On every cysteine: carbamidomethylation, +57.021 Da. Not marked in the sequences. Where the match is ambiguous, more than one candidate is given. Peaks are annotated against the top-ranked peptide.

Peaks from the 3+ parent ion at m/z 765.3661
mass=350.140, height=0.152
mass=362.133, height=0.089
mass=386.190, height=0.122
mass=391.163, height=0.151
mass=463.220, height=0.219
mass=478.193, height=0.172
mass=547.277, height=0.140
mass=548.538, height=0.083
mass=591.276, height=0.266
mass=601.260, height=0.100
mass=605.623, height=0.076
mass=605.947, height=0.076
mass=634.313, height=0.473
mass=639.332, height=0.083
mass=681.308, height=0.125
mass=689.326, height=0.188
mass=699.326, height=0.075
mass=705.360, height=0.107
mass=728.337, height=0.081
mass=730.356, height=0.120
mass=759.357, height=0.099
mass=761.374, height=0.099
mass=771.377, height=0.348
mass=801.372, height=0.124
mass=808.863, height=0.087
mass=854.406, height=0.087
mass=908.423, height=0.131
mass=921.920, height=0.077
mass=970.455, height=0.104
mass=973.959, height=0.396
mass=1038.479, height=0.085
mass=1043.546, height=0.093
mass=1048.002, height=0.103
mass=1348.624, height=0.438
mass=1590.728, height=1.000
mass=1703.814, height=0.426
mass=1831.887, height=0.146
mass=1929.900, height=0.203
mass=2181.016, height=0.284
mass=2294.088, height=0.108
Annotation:
1590.728	y14
634.313	y6
1348.624	y12
1703.814	y15
973.959	y17++
771.377	y7
2181.016	y19
591.276	b5
463.220	b4
1929.900	y17-NH3
478.193	SFDQ internal
391.163	FDQ internal
1831.887	y16
547.277	y5
801.372	b7-NH3
386.190	y7++
2294.088	parent
759.357	parent-H2O+++
1038.479	y18-H2O++
Top candidate: LSFDQINQAFDLMHSGDSIR
Conf.: 90%
PTMs: none
Calculated monoisotopic mass: 2293.0797 Da
Mass error: -1.4 ppm
Backbone bonds with an ion: 9 of 19
Precursor neutral mass: 2293.076 Da
Cleavage: one end was not made by the enzyme
Residues the ladder does not order: S2-F3, N7-Q8, A9-M13, G16-R20

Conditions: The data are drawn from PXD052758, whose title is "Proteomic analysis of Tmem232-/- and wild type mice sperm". Organism(s): Mus musculus. Recorded for this sample: material: sperm from caudal epididymis; time: 8 weeks old; multiplexed genotypes: Tmem232 knockout and wild type. Cleaved with trypsin. Run on timsTOF Pro. Multiply charged fragments may be listed at their singly charged m/z, since the data were charge-deconvoluted.